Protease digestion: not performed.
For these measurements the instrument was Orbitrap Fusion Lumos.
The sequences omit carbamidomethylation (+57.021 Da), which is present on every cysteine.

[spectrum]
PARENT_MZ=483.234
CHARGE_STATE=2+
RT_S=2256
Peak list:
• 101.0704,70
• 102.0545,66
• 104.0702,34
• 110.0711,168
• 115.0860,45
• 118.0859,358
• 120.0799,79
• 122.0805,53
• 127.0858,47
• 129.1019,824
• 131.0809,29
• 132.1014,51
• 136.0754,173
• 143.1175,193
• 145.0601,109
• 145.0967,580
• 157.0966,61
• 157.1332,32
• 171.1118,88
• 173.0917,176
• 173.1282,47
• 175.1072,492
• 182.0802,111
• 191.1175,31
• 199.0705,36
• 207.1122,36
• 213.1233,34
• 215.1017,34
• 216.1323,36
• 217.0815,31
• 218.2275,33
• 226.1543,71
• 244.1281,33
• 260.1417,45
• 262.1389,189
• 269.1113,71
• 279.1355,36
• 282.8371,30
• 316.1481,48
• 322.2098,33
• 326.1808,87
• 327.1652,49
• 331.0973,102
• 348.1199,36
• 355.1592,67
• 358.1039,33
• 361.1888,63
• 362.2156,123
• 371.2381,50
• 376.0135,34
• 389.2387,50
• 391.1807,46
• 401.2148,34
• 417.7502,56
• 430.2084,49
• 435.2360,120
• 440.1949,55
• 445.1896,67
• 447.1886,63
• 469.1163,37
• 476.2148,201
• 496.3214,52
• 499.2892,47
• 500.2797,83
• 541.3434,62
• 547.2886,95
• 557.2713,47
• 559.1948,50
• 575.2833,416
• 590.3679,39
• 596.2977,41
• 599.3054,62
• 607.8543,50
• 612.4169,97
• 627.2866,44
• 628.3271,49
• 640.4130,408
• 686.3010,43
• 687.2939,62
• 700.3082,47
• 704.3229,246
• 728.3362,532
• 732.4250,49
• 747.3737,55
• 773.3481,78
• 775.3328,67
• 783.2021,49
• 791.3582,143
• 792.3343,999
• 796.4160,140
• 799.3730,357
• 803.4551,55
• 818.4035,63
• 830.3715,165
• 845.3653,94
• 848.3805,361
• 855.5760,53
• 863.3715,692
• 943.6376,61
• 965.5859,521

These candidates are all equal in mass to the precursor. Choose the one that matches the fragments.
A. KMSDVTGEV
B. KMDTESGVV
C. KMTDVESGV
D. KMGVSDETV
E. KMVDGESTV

It is C, KMTDVESGV. The b and y ion matches total 3 for A, 4 for B, 11 for C, 3 for D and 3 for E.

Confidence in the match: 99%
Marked peaks: y2 = 175.11; b5 = 575.28; b8 = 848.38; y1 = 118.09; b6 = 704.32; b4 = 476.21; y3 = 262.14; b8-18 = 830.37; b7 = 791.36; a5 = 547.29; b7-18 = 773.35; int(TDVE) = 445.19; immonium E = 102.05; int(MTDV) = 447.19; b3 = 361.19; b6-17 = 687.29; y2-18 = 157.10; int(TDV) = 316.15; b5-18 = 557.27; y4 = 391.18; b2 = 260.14; int(MTD) = 348.12; y3-18 = 244.13